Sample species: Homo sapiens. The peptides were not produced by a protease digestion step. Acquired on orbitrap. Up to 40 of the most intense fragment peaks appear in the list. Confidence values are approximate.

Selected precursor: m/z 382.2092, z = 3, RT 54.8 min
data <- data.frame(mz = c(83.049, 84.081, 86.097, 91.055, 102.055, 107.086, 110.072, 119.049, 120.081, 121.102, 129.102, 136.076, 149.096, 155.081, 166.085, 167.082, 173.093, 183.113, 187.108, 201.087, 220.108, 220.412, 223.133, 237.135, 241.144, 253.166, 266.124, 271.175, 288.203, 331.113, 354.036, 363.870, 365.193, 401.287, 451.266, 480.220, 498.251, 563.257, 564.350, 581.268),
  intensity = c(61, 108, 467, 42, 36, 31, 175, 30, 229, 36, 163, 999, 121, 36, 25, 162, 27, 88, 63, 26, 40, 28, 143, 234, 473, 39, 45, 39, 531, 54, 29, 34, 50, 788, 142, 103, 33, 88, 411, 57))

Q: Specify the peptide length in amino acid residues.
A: 9 residues in total.

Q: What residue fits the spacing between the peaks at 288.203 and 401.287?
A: They sit 113.084 apart, and that matches leucine or isoleucine (L/I) (residue mass 113.084).

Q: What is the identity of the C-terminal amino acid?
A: The residue is leucine or isoleucine (L/I).

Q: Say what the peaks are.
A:
288.203 → y2 +RI
401.287 → y3 +I
564.350 → y4 +Y
237.135 → b2 +VH
365.193 → b3 +Q
480.220 → b4 +D
581.268 → b5 +T
271.175 → y2-NH3
563.257 → b5-H2O
266.124 → int HQ
86.097 → immonium L/I
110.072 → immonium H
136.076 → immonium Y

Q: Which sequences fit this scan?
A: VHQDTYIRI
P(correct): 0.99
Runners-up: none found

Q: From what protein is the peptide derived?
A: Engulfment and cell motility protein 2 (ELMO2, Q96JJ3), residues 383 to 391.

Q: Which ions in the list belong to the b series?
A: b2, b3, b4 and b5.

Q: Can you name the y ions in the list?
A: y2, y3 and y4.

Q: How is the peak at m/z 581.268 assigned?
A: m/z 581.268 is due to b5, that is, the first 5 residues (VHQDT), charge 1+.